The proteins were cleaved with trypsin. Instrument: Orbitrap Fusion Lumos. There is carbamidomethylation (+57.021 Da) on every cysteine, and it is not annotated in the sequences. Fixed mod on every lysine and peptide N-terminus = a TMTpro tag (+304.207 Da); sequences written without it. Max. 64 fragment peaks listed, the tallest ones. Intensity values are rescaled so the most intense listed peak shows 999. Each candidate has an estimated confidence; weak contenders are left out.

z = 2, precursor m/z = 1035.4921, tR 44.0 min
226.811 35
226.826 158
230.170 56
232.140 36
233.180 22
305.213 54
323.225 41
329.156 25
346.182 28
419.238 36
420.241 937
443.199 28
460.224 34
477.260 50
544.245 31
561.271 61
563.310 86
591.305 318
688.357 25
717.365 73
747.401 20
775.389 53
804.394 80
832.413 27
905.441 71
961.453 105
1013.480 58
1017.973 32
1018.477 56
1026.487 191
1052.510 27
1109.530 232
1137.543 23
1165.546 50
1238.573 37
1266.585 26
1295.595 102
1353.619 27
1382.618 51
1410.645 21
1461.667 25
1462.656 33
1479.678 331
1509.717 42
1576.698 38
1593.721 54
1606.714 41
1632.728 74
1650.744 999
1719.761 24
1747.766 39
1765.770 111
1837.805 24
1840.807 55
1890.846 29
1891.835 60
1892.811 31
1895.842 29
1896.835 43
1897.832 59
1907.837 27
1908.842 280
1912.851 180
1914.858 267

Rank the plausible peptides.
N[Deamidated]GNPSGEGFTSGVTNNGR [very high, 99%]

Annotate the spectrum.
y17 1650.744 | b1 420.241 | y15 1479.678 | b3 591.305 | y11 1109.530 | prec-H2O^2+ 1026.487 | b7 961.453 | y13 1295.595 | a3 563.310 | y8 804.394 | y17-H2O 1632.728 | y7 717.365 | y9 905.441 | y5 561.271 | b8 1018.477 | whole tag 305.213 | y16 1593.721 | b5 775.389 | y14 1382.618 | b9 1165.546 | b2 477.260 | b13 1509.717 | y16-NH3 1576.698 | y12 1238.573 | y2 232.140 | y4 460.224 | y15-NH3 1462.656 | y5-NH3 544.245 | y3 346.182 | y4-NH3 443.199 | b11 1353.619 | y10 1052.510 | b6 832.413 | b10 1266.585 | b4 688.357 | y15-H2O 1461.667 | y3-NH3 329.156 | a9 1137.543 | b12 1410.645

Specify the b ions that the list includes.
b1, b2, b3, b4, b5, b6, b7, b8, b9, b10, b11, b12 and b13.

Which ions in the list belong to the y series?
y2, y3, y4, y5, y7, y8, y9, y10, y11, y12, y13, y14, y15, y16 and y17.

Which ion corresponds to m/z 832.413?
The signal at m/z 832.413 corresponds to b6, namely the first 6 residues (NGNPSG), charge 1+.